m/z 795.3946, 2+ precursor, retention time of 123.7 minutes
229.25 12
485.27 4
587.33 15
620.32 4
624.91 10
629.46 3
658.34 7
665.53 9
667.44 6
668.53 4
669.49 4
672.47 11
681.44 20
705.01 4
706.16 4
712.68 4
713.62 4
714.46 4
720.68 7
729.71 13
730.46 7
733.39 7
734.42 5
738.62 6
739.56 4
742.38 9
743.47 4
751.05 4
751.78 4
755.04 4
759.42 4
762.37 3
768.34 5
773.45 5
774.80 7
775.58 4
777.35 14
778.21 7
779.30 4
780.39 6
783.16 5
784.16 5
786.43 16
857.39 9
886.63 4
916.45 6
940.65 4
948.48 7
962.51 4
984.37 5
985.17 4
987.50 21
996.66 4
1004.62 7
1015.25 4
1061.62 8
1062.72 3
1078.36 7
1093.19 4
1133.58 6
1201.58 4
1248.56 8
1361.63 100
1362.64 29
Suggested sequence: NRDVGSLDFEDLPL (firm, 99%)
Theoretical neutral mass: 1588.7733 Da | Protein: Lysophospholipase D GDPD3 (GDPD3, Q7L5L3) | Position in protein: 97-110 | Neutral mass: 1588.775 Da
Annotated peaks: 1361.63 = b12, 1362.64 = b12 isotope, 987.50 = b9-NH3, 681.44 = b12²⁺, 786.43 = parent-H2O²⁺, 229.25 = y2, 672.47 = b12-H2O²⁺, 624.91 = b11²⁺, 742.38 = b7, 857.39 = b8, 1248.56 = b11, 733.39 = y6, 1004.62 = b9, 1133.58 = b10, 743.47 = b7 isotope, 485.27 = b4, 629.46 = b6

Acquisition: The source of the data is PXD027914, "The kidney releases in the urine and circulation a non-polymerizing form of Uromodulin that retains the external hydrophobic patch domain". The sample originates from Homo sapiens. Conditions of this sample: method: Orbitrap Fusion Lumos, chymotrypsin digest, CID. Digestion enzyme: chymotrypsin. Acquired with CID fragmentation. Low-resolution MS/MS; allow 0.5 m/z on fragment masses.